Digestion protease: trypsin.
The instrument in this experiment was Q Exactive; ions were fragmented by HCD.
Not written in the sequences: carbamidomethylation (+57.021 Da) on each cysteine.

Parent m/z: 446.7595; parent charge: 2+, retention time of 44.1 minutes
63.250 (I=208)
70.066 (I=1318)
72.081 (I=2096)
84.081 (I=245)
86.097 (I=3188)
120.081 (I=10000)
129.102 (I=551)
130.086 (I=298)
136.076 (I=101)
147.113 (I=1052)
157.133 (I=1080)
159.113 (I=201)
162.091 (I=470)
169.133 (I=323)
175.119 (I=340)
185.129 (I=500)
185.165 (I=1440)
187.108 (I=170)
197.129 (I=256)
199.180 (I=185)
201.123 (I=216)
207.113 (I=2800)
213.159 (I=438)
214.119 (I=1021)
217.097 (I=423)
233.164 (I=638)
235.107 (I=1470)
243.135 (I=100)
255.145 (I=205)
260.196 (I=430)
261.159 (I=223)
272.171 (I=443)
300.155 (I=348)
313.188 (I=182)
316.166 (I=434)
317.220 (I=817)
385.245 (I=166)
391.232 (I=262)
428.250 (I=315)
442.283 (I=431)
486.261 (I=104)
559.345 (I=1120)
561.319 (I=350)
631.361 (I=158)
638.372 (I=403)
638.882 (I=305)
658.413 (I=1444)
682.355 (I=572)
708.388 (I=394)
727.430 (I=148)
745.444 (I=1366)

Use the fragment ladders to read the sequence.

Given a precursor m/z of 446.7595 and a charge of 2+, the neutral mass equals 891.504 Da.

From the C-terminus, the y series, with water plus one proton (19.018) as its origin:
y1 147.113: +128.095 = K
y2 260.196: +113.083 = L/I
y3 317.220: +57.024 = G
y5 559.345: +242.125 = a gap that may be E + L/I, or K + N (this step gives no order)
y6 658.413: +99.068 = V
y7 745.444: +87.031 = S
Interval from the last y ion to the full peptide (MH+): 147.07 = F

So far the sequence reads FSV<gap 242.125>GLK, with masses in place of the unread parts. Leu and Ile weigh the same, so both are written L.

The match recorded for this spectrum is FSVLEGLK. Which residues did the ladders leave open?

Gap 242.125 -> LE (242.127)
The whole peptide comes to 891.507 Da, against 891.504 measured.

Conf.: near certain
Marked peaks:
72.081 → imm. V
84.081 → imm. K-NH3
86.097 → imm. L/I
120.081 → imm. F
129.102 → y1-H2O
130.086 → y1-NH3
147.113 → y1
159.113 → int. SV-CO
185.165 → int. VL-CO
187.108 → int. SV
207.113 → a2
213.159 → int. VL
217.097 → b2-H2O
235.107 → b2
243.135 → int. LE
260.196 → y2
300.155 → int. LEG
316.166 → b3-H2O
317.220 → y3
428.250 → y4-H2O
559.345 → y5
658.413 → y6
727.430 → y7-H2O
745.444 → y7